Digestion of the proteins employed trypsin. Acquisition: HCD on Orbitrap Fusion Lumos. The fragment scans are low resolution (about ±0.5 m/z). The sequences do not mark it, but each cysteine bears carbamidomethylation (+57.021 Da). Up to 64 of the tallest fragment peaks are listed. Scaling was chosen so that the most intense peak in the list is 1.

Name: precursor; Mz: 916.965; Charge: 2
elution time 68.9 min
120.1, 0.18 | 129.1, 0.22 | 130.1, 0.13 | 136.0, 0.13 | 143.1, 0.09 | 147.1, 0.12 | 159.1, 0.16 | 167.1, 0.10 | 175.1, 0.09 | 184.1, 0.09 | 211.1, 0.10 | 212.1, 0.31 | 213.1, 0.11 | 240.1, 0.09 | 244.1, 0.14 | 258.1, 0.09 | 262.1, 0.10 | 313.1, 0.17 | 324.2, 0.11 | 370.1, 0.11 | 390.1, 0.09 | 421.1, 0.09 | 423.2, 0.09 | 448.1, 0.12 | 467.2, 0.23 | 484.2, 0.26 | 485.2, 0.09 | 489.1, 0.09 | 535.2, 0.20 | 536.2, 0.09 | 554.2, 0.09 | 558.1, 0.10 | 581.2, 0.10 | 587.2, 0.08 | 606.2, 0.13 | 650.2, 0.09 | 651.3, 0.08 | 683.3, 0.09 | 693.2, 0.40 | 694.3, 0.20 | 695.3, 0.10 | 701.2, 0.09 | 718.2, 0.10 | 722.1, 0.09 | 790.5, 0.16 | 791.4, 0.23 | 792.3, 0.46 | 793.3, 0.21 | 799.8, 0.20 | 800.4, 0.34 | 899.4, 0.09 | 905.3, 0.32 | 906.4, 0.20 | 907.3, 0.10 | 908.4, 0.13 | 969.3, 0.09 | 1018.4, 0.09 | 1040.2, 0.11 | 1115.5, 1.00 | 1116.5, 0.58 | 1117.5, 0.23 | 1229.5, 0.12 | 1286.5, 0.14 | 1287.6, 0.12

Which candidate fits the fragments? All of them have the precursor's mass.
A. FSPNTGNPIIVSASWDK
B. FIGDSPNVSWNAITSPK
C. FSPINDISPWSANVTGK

A.

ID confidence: 0.99
Fragment assignments:
mz,ion
147.1,y1
159.1,imm(W)
262.1,y2
448.1,y3
535.2,y4
536.2,y4 isotope
587.2,b6-NH3
606.2,y5
693.2,y6
694.3,y6 isotope
701.2,b7-NH3
718.2,b7
792.3,y7
793.3,y7 isotope
799.8,y15^2+
905.3,y8
906.4,y8 isotope
1018.4,y9
1115.5,y10
1116.5,y10 isotope
1229.5,y11
1286.5,y12
1287.6,y12 isotope